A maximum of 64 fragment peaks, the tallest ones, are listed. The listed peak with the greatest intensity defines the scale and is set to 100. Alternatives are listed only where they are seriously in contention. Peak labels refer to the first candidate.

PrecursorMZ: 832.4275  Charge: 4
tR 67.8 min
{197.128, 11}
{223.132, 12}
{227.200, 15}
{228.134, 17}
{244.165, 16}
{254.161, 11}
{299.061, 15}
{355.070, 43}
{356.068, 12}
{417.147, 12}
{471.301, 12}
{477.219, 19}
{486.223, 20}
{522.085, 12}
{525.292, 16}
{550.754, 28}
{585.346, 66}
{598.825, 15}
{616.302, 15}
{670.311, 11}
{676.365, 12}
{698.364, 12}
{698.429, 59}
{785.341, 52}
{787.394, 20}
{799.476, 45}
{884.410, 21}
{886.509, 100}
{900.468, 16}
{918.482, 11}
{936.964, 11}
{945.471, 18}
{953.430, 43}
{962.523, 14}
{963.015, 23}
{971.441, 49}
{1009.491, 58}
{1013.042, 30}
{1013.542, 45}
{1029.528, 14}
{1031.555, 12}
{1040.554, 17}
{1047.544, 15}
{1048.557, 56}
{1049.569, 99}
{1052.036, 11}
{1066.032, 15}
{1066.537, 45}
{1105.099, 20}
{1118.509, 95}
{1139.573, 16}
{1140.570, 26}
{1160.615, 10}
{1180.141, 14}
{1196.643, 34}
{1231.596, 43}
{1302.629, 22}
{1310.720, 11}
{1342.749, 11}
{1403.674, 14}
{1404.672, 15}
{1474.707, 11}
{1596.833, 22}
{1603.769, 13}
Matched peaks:
244.165,y2+
471.301,y4+
585.346,y5+
698.429,y6+
799.476,y7+
886.509,y8+
1049.569,y9+
525.292,y9++
1196.643,y10+
598.825,y10++
1596.833,y14+
962.523,y17++
1013.042,y18++
1048.557,y19++
1105.099,y20++
254.161,b2+
670.311,b6+
785.341,b7+
884.410,b8+
971.441,b9+
486.223,b9++
1118.509,b10+
1231.596,b11+
616.302,b11++
1302.629,b12+
1403.674,b13+
1474.707,b14+
1009.491,b19++
1066.032,b20++
1139.573,b21++
1031.555,y9-H2O+
918.482,y16-NH3++
953.430,b9-H2O+
477.219,b9-H2O++
550.754,b10-H2O++
228.134,internal IN
1013.542,y18++ M+1
1404.672,b13+ M+1
Peptide matches:
1. RPETADDVSFIATAQKSAELFYSTINARPK: 0.99
Modifications: none; Elemental formula: C147H232N40O48; Calculated monoisotopic mass: 3325.6943 Da; Source protein: Caprin homolog (Capr, Q9I7D3); Location: 252-281; Precursor neutral mass: 3325.681 Da

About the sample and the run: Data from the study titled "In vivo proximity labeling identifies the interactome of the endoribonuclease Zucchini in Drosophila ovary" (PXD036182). Species of origin: Drosophila melanogaster. Recorded for this sample: material: ovary; extract: streptavidin-enriched biotinylated peptides. Digestion enzyme: trypsin. Instrument: Orbitrap Eclipse (fragmentation by HCD).